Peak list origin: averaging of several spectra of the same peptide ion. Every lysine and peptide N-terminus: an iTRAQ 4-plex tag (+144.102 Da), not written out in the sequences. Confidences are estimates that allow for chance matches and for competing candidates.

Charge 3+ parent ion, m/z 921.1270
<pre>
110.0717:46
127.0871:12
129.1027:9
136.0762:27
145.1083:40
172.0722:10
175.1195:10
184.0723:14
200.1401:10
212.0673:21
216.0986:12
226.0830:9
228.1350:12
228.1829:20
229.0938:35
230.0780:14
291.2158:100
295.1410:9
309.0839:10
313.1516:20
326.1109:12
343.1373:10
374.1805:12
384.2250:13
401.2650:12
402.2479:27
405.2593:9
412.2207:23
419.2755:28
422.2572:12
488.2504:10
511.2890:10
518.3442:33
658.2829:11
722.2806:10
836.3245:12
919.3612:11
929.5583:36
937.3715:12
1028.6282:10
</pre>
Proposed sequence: EEGM[Oxidation]DNTINNNNNIVPTNVVQK (prob. 90%)
Monoisotopic mass: 2760.3592 Da
Backbone bonds with an ion: 8 of 21
Order taken from the database: E1-D5, I8-I14, P16-V19
Assigned peaks:
<pre>
110.0717:46 <unknown>
127.0871:12 <unknown>
129.1027:9 <unknown>
136.0762:27 <unknown>
145.1083:40 <intact tag>
172.0722:10 <unknown>
175.1195:10 <unknown>
184.0723:14 <unknown>
200.1401:10 <unknown>
212.0673:21 <unknown>
216.0986:12 <unknown>
226.0830:9 <unknown>
228.1350:12 <unknown>
228.1829:20 <unknown>
229.0938:35 <unknown>
230.0780:14 <unknown>
291.2158:100 <y1>
295.1410:9 <internal PTN-H2O>
309.0839:10 <unknown>
313.1516:20 <internal PTN>
326.1109:12 <unknown>
343.1373:10 <internal NNN>
374.1805:12 <unknown>
384.2250:13 <unknown>
401.2650:12 <y2-H2O>
402.2479:27 <y2-NH3>
405.2593:9 <unknown>
412.2207:23 <internal VPTN>
419.2755:28 <y2>
422.2572:12 <unknown>
488.2504:10 <unknown>
511.2890:10 <internal PTNVV>
518.3442:33 <y3>
658.2829:11 <b5-CH4SO>
722.2806:10 <b5>
836.3245:12 <b6>
919.3612:11 <b7-H2O>
929.5583:36 <y7>
937.3715:12 <b7>
1028.6282:10 <y8>
</pre>

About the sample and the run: The sample derives from Plasmodium falciparum. Fragmented using HCD.